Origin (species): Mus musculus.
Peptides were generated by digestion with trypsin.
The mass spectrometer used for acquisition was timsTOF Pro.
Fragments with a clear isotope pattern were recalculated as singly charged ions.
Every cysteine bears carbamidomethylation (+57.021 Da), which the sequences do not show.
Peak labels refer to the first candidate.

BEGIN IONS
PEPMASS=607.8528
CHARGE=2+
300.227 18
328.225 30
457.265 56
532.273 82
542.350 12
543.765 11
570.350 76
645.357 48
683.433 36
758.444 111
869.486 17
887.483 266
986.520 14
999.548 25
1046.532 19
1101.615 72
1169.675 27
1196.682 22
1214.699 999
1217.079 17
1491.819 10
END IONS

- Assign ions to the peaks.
  532.273 y(6); 645.357 y(7) +I; 758.444 y(8) +L; 887.483 y(9) +E; 1101.615 y(10) +K[hydroxyisobutyryl]; 328.225 b(2) +LK[hydroxyisobutyryl]; 457.265 b(3) +E; 570.350 b(4) +L; 683.433 b(5) +I; 300.227 a(2); 1214.699 p

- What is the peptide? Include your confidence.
  LK[hydroxyisobutyryl]ELIGEAAGK
Confidence in the match: 90%
Close rivals: -

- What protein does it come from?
  Argininosuccinate lyase (Asl, Q91YI0), residues 96 to 106.

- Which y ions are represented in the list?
  y6, y7, y8, y9 and y10.

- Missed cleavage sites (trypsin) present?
  None.